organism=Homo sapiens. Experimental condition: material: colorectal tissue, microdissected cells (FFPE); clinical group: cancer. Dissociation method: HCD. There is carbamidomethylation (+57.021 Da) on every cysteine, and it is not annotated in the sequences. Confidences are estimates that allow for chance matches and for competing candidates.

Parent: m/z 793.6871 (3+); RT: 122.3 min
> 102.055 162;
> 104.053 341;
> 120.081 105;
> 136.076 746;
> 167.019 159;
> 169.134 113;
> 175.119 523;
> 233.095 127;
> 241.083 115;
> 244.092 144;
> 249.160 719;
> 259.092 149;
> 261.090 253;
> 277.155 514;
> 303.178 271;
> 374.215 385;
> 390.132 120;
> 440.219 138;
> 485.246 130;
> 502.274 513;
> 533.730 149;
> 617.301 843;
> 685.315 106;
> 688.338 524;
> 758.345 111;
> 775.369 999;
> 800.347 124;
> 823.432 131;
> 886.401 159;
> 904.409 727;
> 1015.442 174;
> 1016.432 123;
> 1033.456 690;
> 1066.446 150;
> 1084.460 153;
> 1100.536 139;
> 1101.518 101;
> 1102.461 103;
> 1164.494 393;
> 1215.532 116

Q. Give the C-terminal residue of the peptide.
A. The residue is arginine (R).

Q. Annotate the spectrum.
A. 175.119: y1 +R, 303.178: y2 +Q, 374.215: y3 +A, 502.274: y4 +Q, 617.301: y5 +D, 688.338: y6 +A, 775.369: y7 +S, 904.409: y8 +E, 1033.456: y9 +E, 1164.494: y10 +M, 277.155: b2 +YL, 440.219: b3 +Y, 685.315: b6 +SSA, 800.347: b7 +D, 1015.442: b9 +QS, 1102.461: b10 +S, 485.246: y4-NH3, 758.345: y7-NH3, 886.401: y8-H2O, 1016.432: y9-NH3, 1084.460: b10-H2O, 249.160: a2, 233.095: int ME-CO, 241.083: int EE-H2O, 244.092: int DQ, 259.092: int EE, 261.090: int ME, 390.132: int MEE, 102.055: Imm-E, 104.053: Imm-M, 136.076: Imm-Y

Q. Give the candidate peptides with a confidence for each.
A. YLYSSADQSSLMEESADQAQR
How sure: 99%
Could also be: none in contention